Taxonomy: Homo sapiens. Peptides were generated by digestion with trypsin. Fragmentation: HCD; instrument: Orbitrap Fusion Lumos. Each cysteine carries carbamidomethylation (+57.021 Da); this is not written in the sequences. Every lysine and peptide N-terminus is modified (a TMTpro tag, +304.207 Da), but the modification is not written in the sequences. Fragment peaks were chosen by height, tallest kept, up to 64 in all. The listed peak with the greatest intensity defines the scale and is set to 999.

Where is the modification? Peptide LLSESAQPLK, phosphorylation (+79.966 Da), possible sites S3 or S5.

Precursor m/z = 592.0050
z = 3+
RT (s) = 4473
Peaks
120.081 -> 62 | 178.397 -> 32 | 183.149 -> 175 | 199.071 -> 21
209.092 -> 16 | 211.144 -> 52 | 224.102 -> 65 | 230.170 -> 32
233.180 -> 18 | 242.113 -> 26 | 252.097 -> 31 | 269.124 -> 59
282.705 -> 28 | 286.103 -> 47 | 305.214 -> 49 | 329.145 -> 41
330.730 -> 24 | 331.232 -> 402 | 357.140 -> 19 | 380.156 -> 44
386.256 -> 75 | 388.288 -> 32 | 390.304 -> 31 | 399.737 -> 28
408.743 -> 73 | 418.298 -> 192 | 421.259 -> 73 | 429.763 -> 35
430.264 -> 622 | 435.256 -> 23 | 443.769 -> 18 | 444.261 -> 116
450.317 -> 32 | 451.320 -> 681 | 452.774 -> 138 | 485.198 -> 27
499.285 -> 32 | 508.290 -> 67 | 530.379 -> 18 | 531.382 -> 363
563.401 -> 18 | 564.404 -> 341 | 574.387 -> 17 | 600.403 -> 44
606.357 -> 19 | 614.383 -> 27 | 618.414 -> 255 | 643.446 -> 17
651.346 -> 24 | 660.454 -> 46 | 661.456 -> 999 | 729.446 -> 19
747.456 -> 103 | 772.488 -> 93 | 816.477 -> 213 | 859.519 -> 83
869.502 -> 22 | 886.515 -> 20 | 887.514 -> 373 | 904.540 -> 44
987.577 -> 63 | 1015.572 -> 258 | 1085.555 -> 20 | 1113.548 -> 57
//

Modified at S5: LLSES(+79.97)AQPLK. Agreement with b3 at 618.414 and b4 at 747.456 is found for S5 but not for S3.

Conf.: very high
Marked peaks:
451.320	y1
564.404	y2
282.705	y2 2+
661.456	y3
331.232	y3 2+
418.298	b1
531.382	b2
618.414	b3
747.456	b4
1113.548	b7
643.446	y3-H2O
772.488	y4-NH3
600.403	b3-H2O
729.446	b4-H2O
816.477	b5-H3PO4
887.514	b6-H3PO4
1015.572	b7-H3PO4
390.304	a1
1085.555	a7
183.149	int(PL-CO)
211.144	int(PL)
305.214	tag ion